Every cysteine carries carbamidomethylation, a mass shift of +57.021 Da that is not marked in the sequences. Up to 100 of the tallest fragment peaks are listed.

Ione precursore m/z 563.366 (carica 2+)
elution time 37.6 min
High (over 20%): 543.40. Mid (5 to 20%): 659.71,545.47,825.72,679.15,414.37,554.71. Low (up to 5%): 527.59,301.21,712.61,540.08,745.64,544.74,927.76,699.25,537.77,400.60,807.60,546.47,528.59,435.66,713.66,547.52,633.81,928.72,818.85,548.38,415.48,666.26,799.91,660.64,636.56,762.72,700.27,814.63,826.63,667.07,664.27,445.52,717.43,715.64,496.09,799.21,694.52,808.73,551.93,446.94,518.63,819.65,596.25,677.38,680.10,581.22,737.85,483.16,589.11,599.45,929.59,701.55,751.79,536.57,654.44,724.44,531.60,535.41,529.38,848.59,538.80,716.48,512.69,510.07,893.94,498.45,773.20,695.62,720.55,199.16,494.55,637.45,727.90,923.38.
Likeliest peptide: VVISTVLIPGK
Assignment confidence: more likely than not
Alternatives: n/a
Peaks accounted for: 301.21 = y3; 414.37 = y4; 527.59 = y5; 927.76 = y9; 712.61 = b7; 825.72 = b8; 807.60 = b8-H2O; 415.48 = y4 iso1; 713.66 = b7 iso1; 808.73 = b8-H2O iso1; 826.63 = b8 iso1; 928.72 = y9 iso1

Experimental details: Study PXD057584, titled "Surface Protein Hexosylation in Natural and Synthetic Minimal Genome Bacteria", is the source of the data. The study covers Mycoplasmoides genitalium G37 and Mycoplasma mycoides subsp. capri str. GM12. The study tests whether the surface protein hexosylation system, which uses hexoses cleaved from exogenous oligosaccharides, is conserved in minimal-genome mycoplasmas, including the synthetic minimal bacterium JCVI-Syn3A. Membrane-enriched proteins were digested and analysed by LC-MS/MS to find hexosylated peptides and sites. Experimental condition: strain: JCVI-Syn3A; material: membrane-enriched cell fraction; genotype: synthetic minimal genome; medium: SP4 medium with 3 mg/mL maltose; time: stationary phase; extract: trypsin/Lys-C digest, C18 cleanup. The proteins were cleaved with trypsin. What were the spectra measured on? LTQ Orbitrap Velos Pro. Expect fragment mass errors of up to 0.5 m/z.